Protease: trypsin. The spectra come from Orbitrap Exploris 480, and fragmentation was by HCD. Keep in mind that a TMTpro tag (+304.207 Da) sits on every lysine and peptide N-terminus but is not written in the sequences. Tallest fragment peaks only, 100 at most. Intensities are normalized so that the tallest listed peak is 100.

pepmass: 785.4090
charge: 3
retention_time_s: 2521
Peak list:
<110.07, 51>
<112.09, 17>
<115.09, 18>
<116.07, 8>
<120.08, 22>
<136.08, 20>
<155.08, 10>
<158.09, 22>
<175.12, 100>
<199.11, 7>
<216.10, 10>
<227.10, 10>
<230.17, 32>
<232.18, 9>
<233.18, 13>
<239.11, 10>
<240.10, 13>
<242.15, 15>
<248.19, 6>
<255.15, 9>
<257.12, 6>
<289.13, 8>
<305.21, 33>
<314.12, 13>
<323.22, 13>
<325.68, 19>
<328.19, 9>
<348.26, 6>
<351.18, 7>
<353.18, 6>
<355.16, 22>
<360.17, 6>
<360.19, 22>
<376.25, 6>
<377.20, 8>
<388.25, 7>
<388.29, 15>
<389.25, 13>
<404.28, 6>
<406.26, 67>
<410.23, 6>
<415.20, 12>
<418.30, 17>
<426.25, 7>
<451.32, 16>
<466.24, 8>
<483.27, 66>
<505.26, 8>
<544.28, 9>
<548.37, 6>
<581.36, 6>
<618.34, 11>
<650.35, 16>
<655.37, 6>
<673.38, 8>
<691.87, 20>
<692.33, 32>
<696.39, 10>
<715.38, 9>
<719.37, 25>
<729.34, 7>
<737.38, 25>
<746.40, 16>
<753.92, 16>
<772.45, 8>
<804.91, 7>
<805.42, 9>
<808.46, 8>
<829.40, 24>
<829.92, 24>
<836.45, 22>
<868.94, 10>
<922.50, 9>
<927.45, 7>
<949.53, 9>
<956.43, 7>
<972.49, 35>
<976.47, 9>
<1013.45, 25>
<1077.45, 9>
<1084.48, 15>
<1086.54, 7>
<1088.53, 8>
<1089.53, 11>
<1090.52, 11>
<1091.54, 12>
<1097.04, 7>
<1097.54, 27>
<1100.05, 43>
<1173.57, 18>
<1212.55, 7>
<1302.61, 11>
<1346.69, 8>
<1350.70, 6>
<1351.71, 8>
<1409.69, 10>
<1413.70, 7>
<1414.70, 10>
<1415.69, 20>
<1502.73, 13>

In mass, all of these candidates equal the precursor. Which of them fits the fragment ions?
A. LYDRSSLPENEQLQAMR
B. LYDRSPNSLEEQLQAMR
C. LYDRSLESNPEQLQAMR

LYDRSLESNPEQLQAMR, choice C.

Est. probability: 99%
Marked peaks: y1 (175.12), y8 (972.49), whole tag (305.21), y14++ (829.92), y1-NH3 (158.09), internal PEQ (355.16), b9++ (691.87), y12 (1415.69), Imm-Y (136.08), y10 (1173.57), Imm-R-NH3 (112.09), b1 (418.30), y6 (746.40), y13 (1502.73), y11 (1302.61), y5 (618.34), b3 (696.39), b12++ (868.94), b11++ 13C (805.42), b5-NH3 (922.50), y4 (505.26), y2-NH3 (289.13), y3 (377.20), y9 (1086.54), b11++ (804.91), y3-NH3 (360.17), b2 (581.36)